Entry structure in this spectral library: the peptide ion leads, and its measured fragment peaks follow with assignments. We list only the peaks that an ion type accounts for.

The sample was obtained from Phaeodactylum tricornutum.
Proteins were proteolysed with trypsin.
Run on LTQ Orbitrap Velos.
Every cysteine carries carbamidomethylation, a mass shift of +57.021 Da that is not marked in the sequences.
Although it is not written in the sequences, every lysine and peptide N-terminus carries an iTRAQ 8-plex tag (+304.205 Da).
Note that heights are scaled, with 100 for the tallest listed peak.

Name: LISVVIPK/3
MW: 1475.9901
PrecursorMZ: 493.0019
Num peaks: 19
187.108 1 internal SV
274.688 49 y2 2+
305.209 7 whole tag
418.293 19 b1
451.315 24 y1
503.382 1 a2
530.358 2 y7 2+
531.377 14 b2
548.367 100 y2
600.399 29 b3-H2O
618.410 29 b3
661.449 5 y3
689.480 5 a4
699.466 18 b4-H2O
717.478 49 b4
760.522 2 y4
788.552 2 a5
816.546 41 b5
929.634 3 b6
Certainty: 99%

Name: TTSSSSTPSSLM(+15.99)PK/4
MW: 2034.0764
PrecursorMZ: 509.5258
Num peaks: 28
157.097 6 internal PS-CO
185.093 2 internal PS
254.113 8 internal PSS-H2O
272.123 2 internal PSS
274.688 34 y2 2+
305.209 9 whole tag
316.205 3 y3-CH4SO 2+
348.207 6 y3 2+
385.207 4 internal PSSL
406.256 5 b1
451.318 13 y1
489.298 5 b2-H2O
507.307 7 b2
532.245 6 internal PSSLM(+15.99)
540.305 23 y7 2+
548.368 100 y2
576.325 6 b3-H2O
590.820 3 y8 2+
594.338 9 b3
663.359 5 b4-H2O
681.367 5 b4
695.400 7 y3
750.390 5 b5-H2O
768.399 8 b5
837.424 9 b6-H2O
855.446 3 b6
938.469 3 b7-H2O
956.483 8 b7
Certainty: 99%

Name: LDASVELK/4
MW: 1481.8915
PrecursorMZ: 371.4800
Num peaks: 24
102.055 24 immonium E
226.161 10 y1 2+
256.093 12 internal DAS-H2O
274.104 7 internal DAS
274.187 2 y2-NH3 2+
282.703 15 y2 2+
305.209 35 whole tag
316.151 7 internal SVE
338.219 5 y3-H2O 2+
390.300 2 a1
418.293 27 b1
451.315 100 y1
533.321 50 b2
564.400 45 y2
576.362 3 a3
604.358 24 b3
673.378 38 b4-H2O
675.432 13 y3-H2O
691.389 34 b4
693.441 25 y3
772.446 6 b5-H2O
790.460 12 b5
792.511 3 y4
919.499 3 b6
Certainty: 99%